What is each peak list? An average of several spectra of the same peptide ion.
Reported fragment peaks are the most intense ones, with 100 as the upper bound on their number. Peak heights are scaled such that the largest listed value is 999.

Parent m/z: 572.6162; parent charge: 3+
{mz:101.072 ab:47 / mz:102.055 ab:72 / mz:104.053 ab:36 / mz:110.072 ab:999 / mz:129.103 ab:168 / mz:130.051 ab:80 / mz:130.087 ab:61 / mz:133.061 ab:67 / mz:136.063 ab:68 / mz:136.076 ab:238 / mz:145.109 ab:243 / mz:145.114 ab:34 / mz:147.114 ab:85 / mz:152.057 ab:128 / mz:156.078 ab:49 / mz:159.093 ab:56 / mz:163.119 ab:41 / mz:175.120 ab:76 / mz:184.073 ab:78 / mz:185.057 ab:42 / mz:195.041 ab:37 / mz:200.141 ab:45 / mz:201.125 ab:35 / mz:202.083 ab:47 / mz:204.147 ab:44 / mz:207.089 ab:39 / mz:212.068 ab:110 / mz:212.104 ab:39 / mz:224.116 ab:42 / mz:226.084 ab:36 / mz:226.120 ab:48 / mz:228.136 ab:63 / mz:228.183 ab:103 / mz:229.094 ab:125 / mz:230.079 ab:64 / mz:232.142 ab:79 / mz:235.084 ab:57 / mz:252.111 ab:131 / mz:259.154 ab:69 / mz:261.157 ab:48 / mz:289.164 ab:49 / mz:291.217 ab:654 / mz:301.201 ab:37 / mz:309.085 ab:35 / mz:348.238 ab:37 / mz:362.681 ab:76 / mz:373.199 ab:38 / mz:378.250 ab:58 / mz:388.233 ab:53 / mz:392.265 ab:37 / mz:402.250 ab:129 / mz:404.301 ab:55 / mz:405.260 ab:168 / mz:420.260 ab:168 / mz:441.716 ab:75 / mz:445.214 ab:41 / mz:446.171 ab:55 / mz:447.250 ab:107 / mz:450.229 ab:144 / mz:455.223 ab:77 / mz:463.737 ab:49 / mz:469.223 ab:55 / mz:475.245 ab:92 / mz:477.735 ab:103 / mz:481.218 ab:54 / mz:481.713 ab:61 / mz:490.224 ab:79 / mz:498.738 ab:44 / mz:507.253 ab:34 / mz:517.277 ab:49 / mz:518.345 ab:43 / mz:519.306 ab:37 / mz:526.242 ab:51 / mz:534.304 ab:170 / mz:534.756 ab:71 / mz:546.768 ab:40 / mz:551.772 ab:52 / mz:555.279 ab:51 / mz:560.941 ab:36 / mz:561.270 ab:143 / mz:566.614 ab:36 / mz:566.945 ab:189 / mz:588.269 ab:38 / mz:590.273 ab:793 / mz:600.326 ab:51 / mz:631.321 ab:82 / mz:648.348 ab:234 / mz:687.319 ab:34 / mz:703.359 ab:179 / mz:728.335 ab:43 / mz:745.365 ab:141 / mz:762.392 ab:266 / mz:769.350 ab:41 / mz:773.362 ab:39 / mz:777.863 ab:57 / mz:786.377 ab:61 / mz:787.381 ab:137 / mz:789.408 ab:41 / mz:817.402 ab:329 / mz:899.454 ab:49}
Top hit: (itraq4)-SGWDINHNNNEK(itraq4)
Confidence in the match: high
Calculated monoisotopic mass: 1714.8267 Da | Residues whose order the peaks leave open: none
Assigned peaks: y1+ = 291.217, y2+ = 420.260, y3+ = 534.304, y4+ = 648.348, y5+ = 762.392, y6+ = 899.454, y6++ = 450.229, y7++ = 507.253, b1+ = 232.142, b2+ = 289.164, b3+ = 475.245, b4+ = 590.273, b5+ = 703.359, b6+ = 817.402, b7++ = 477.735, b8++ = 534.756, y2-H2O+ = 402.250, y3-NH3+ = 517.277, y4-NH3+ = 631.321, y5-NH3+ = 745.365, y6-NH3++ = 441.716, y7-NH3++ = 498.738, y8-NH3++ = 555.279, b7-NH3++ = 469.223, b8-NH3++ = 526.242, a1+ = 204.147, a3+ = 447.250, a6+ = 789.408, precursor-H2O+++ = 566.614, precursor-NH3+++ = 566.945, int(IN-CO) = 200.141, int(NH-CO) = 224.116, int(IN) = 228.136, int(NN) = 229.094, int(NH) = 252.111, imm. E = 102.055, imm. H = 110.072, imm. W = 159.093, whole tag = 145.109

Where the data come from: Sample source (organism): Plasmodium falciparum. Fragmentation used: HCD.